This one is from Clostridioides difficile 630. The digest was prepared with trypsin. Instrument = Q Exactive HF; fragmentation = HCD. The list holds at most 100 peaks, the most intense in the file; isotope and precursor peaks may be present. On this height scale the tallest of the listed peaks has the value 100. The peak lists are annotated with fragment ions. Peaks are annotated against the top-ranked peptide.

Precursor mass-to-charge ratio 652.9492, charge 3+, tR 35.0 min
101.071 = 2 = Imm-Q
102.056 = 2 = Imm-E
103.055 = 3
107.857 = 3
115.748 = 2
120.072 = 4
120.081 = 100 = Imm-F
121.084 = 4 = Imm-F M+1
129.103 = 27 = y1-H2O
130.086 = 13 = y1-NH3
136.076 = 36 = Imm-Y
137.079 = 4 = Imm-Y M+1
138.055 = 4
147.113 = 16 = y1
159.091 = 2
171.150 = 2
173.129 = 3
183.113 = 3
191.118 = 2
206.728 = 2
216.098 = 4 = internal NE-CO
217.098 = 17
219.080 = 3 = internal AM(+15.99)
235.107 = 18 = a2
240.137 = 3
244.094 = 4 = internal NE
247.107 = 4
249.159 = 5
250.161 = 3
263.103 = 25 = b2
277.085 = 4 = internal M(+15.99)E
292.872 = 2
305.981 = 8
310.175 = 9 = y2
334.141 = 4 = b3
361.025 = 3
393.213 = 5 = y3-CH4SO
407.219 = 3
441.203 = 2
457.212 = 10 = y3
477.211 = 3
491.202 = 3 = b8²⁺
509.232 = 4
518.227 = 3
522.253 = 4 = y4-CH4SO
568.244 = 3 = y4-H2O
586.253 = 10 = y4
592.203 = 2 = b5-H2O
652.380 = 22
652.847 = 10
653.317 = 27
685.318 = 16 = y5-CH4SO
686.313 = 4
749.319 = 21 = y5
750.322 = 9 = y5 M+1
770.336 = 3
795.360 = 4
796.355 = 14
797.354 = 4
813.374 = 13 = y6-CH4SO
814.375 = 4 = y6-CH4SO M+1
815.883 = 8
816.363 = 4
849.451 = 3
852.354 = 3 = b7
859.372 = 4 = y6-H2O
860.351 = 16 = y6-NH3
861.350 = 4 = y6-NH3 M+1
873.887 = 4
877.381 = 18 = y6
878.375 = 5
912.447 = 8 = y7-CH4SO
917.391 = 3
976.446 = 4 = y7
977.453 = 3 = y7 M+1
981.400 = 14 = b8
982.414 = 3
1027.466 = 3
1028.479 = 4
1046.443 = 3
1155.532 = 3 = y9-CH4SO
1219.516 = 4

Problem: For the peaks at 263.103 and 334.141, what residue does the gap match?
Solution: The spacing of 71.038 matches alanine (A), whose residue mass is 71.037.

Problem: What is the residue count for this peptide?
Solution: Residue count: 15.

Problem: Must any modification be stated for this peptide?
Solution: Yes, this peptide carries oxidation on M4 and oxidation on M13.

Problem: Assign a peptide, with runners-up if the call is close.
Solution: FDAM(+15.99)EKNEVQYEM(+15.99)YK
Confidence in the match: 0.99